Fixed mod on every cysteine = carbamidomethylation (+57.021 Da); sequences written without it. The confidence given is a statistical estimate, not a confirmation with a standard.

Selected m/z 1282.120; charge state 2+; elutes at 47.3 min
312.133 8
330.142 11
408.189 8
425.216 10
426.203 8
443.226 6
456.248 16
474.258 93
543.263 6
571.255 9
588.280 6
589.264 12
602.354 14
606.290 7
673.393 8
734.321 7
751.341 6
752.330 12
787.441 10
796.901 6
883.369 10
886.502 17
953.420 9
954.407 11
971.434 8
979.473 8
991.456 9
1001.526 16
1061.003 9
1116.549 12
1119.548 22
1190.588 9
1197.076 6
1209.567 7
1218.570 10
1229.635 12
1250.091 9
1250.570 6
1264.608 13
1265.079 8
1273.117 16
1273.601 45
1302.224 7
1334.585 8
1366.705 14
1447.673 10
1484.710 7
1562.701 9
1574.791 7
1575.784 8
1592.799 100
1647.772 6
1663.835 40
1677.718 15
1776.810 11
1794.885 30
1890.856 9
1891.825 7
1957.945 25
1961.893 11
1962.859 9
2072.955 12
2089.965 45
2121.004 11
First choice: NGGTLYYMAPEHLN[+0.9840]DVNAKPTEK
Confidence in the match: 0.99
Calculated mass: 2562.2061 Da; Share of listed intensity explained: 82%; Bonds covered: 15 of 22; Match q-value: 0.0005; Order not fixed by the main ion series: N1-T4, P10-E11, P20-K23
Interpreted peaks: 312.133 -> b4-18, 330.142 -> b4, 425.216 -> b5-18, 426.203 -> b5-17, 443.226 -> b5, 456.248 -> y4-18, 474.258 -> y4, 588.280 -> b6-18, 589.264 -> b6-17, 602.354 -> y5, 606.290 -> b6, 673.393 -> y6, 751.341 -> b7-18, 752.330 -> b7-17, 787.441 -> y7, 796.901 -> y14(2+), 883.369 -> b8-17, 886.502 -> y8, 953.420 -> b9-18, 954.407 -> b9-17, 971.434 -> b9, 979.473 -> y17(2+), 1001.526 -> y9, 1061.003 -> y18(2+), 1116.549 -> y10, 1229.635 -> y11, 1273.117 -> prec-18(2+), 1273.601 -> prec-17(2+), 1334.585 -> b12, 1366.705 -> y12, 1447.673 -> b13, 1562.701 -> b14, 1574.791 -> y14-18, 1575.784 -> y14-17, 1592.799 -> y14, 1663.835 -> y15, 1677.718 -> b15, 1776.810 -> b16, 1794.885 -> y16, 1890.856 -> b17, 1957.945 -> y17, 1961.893 -> b18, 2072.955 -> b19-17, 2089.965 -> b19, 2121.004 -> y18

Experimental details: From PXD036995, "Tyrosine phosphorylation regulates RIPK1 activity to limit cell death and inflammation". The sample was sourced from Homo sapiens. The study asks how tyrosine phosphorylation of RIPK1 regulates TNF-induced cell death and inflammation. For the proteomics part, Flag-tagged human RIPK1 was overexpressed in HEK293T cells and immunoprecipitated to identify associated proteins, including candidate kinases, by LC-MS/MS of excised gel bands. The sample: strain: HEK293T; material: cells; genotype: overexpression of Flag-tagged human RIPK1; treatment: anti-Flag pull-down of Flag-RIPK1; extract: anti-Flag immunoprecipitate, in-gel tryptic digest. The digesting enzyme was trypsin. The measurements used Orbitrap Fusion as the mass spectrometer and HCD for fragmentation.